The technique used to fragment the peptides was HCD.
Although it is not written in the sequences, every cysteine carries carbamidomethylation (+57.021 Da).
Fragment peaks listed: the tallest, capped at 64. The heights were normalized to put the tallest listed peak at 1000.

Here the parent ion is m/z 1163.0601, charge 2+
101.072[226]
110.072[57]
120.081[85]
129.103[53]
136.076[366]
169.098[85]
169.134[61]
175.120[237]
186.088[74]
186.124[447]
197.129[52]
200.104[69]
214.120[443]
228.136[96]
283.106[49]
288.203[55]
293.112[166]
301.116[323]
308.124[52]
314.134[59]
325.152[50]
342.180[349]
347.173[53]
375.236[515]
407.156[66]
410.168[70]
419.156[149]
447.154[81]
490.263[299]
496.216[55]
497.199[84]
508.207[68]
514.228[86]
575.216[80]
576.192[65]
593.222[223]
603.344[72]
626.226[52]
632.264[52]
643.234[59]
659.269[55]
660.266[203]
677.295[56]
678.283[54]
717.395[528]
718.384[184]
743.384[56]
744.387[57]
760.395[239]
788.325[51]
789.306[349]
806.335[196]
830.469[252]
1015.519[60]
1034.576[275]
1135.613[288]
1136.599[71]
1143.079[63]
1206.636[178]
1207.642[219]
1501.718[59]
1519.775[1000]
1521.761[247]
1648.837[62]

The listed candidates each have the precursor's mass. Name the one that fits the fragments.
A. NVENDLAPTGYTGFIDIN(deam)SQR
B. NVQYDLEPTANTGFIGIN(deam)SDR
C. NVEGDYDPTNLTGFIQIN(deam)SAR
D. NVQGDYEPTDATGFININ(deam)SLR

Choice D (NVQGDYEPTDATGFININ(deam)SLR). b and y ions matched: 2 for A, 3 for B, 4 for C and 18 for D.

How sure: 0.99
Assignments: 101.07 is imm. Q, 120.08 is imm. F, 136.08 is imm. Y, 175.12 is y1, 186.09 is internal-QG, 186.12 is a2, 214.12 is b2, 228.14 is internal-VQ, 288.20 is y2, 293.11 is internal-YE, 301.12 is internal-QGD, 314.13 is internal-PTD, 325.15 is b3-NH3, 342.18 is b3, 375.24 is y3, 490.26 is y4, 496.22 is b5-H2O, 497.20 is b5-NH3, 514.23 is b5, 603.34 is y5, 659.27 is b6-H2O, 660.27 is b6-NH3, 677.30 is b6, 717.40 is y6, 760.40 is y14++, 788.33 is b7-H2O, 789.31 is b7-NH3, 806.34 is b7, 830.47 is y7, 1034.58 is y9, 1135.61 is y10, 1206.64 is y11, 1207.64 is y11 isotope, 1519.78 is y14, 1648.84 is y15